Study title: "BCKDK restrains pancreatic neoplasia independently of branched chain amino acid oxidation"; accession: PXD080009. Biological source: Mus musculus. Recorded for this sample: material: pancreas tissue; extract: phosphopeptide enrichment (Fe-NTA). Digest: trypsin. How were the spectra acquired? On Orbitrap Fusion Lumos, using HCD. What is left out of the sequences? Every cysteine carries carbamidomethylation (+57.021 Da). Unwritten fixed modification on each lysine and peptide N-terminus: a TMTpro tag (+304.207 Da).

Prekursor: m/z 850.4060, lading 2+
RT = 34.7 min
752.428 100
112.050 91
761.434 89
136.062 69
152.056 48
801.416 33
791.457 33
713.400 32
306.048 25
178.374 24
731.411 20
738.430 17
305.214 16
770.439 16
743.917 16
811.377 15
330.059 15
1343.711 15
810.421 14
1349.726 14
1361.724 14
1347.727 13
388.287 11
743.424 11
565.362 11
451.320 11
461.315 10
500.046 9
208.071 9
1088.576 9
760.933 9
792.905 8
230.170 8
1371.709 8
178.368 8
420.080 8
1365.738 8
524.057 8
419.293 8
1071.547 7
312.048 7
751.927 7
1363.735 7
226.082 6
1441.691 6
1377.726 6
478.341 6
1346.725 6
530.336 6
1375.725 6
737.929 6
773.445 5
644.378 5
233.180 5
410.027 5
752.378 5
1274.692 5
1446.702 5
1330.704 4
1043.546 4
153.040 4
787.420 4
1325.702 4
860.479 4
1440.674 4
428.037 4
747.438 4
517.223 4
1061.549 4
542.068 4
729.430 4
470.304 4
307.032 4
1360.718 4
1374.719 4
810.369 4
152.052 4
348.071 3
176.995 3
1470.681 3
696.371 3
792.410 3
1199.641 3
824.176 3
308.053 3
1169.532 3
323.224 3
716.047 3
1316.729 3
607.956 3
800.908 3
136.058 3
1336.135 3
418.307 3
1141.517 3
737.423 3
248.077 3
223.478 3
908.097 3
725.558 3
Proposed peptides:
  RS[Phospho]NS[Phospho]PENK 90%
Intensity explained: 13% | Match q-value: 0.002 | Taxon: Mus musculus
Interpreted peaks:
whole tag: 305.214
y1: 451.320
b1: 461.315
b2-H3PO4: 530.336
y2: 565.362
b3-H3PO4: 644.378
y4-H2O: 773.445
y4: 791.457
p-H3PO4++: 801.416
b4-H3PO4: 811.377
y5-H3PO4: 860.479
y7-H3PO4: 1141.517